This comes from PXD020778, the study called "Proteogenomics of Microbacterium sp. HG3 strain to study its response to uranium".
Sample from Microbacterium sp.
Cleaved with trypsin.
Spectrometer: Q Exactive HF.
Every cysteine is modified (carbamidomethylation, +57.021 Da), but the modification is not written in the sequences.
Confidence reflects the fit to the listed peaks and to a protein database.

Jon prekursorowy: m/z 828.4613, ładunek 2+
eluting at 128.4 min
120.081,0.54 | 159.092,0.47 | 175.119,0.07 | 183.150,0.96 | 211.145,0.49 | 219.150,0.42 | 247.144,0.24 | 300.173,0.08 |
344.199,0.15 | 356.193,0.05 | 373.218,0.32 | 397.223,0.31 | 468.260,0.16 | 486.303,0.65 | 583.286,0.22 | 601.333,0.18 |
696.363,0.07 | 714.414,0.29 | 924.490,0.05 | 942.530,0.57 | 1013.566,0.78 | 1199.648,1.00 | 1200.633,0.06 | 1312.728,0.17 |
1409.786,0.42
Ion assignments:
y1 +R: 175.119
y3 +PT: 373.218
y4 +L: 486.303
y5 +D: 601.333
y6 +L: 714.414
y8 +DI: 942.530
y9 +A: 1013.566
y10 +W: 1199.648
y11 +L: 1312.728
y12 +P: 1409.786
b2 +VF: 247.144
b3 +P: 344.199
y3-NH3: 356.193
b8-H2O: 924.490
a2: 219.150
int(PL-CO): 183.150
int(PL): 211.145
int(LW): 300.173
int(PLW): 397.223
int(PLWA): 468.260
int(PLWAD): 583.286
Imm-F: 120.081
Imm-W: 159.092
Match: VFPLWADILDLPTR
ID confidence: 0.99
Runners-up: nothing close
Mods: none
Molecular formula: C80H122N18O20
Bonds covered: 10 of 13
Stretches of unproven order: V1-F2, D7-I8, P12-T13